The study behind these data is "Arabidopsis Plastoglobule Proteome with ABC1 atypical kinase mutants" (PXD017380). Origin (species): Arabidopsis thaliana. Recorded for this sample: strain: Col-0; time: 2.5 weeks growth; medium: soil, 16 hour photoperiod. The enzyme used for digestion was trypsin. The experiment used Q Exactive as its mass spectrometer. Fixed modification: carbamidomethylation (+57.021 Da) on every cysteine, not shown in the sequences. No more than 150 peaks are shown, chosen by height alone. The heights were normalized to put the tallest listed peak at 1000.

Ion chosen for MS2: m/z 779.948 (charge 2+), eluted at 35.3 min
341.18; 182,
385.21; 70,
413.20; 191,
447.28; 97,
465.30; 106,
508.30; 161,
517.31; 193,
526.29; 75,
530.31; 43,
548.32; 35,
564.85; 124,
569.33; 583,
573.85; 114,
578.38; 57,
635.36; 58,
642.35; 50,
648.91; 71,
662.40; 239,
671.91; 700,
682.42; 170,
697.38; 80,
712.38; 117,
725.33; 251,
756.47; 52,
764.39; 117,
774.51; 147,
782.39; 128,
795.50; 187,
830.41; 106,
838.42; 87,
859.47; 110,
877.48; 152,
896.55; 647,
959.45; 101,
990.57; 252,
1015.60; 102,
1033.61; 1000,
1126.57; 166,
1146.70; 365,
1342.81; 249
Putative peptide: SEPVIHTLLPLS[Formyl]PK
Confidence: 85%
PTMs: formylation on S12
Chemical formula: C72H119N17O21
Intensity explained: 75%
Bonds covered: 7 of 13
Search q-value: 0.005
Precursor neutral mass: 1557.881 Da
Residues whose order the peaks leave open: S1-E2, P3-V4, P10-K14
Fragment assignments: y9 = 1033.61, y12 2+ = 671.91, y8 = 896.55, y5 = 569.33, y10 = 1146.70, b9 = 990.57, y12 = 1342.81, y9 2+ = 517.31, b4 = 413.20, y7 = 795.50, y3-H2O = 341.18, y6 = 682.42, y9-H2O 2+ = 508.30, b8 = 877.48, y10-H2O 2+ = 564.85, b7 = 764.39, y10 2+ = 573.85, b8-H2O = 859.47, y9-H2O = 1015.60, b5 = 526.29, a4 = 385.21, int PVIHT = 548.32